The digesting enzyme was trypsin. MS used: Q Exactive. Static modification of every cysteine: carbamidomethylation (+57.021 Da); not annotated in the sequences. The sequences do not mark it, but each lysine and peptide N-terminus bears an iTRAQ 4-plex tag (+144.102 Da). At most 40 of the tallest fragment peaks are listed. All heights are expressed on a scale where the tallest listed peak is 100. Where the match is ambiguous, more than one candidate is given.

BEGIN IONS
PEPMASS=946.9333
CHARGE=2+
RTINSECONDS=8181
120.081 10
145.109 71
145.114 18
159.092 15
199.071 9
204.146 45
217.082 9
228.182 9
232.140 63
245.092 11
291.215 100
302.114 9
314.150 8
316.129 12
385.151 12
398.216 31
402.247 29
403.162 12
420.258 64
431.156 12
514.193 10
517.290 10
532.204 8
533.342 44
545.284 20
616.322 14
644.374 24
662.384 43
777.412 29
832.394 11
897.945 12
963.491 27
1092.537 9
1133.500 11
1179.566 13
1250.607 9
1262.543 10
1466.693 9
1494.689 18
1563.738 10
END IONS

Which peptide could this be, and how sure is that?
SPS(ph)FASEWDEIEK
Match confidence: 0.98

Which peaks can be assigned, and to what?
{"y1": 291.22, "y2": 420.26, "y3": 533.34, "y4": 662.38, "y5": 777.41, "y6": 963.49, "y7": 1092.54, "y8": 1179.57, "y9": 1250.61, "b1": 232.14, "y2-H2O": 402.25, "y4-H2O": 644.37, "y11-H3PO4": 1466.69, "y12-H3PO4": 1563.74, "b3-H3PO4": 398.22, "b4-H3PO4": 545.28, "b5-H3PO4": 616.32, "b7-H3PO4": 832.39, "b9-H3PO4": 1133.50, "b10-H3PO4": 1262.54, "a1": 204.15, "precursor-H3PO4^2": 897.95, "internal SE-H2O": 199.07, "internal SE": 217.08, "internal WD": 302.11, "internal EW": 316.13, "internal SEW-H2O": 385.15, "internal SEW": 403.16, "internal EWD": 431.16, "imm. F": 120.08, "imm. W": 159.09, "whole tag": 145.11}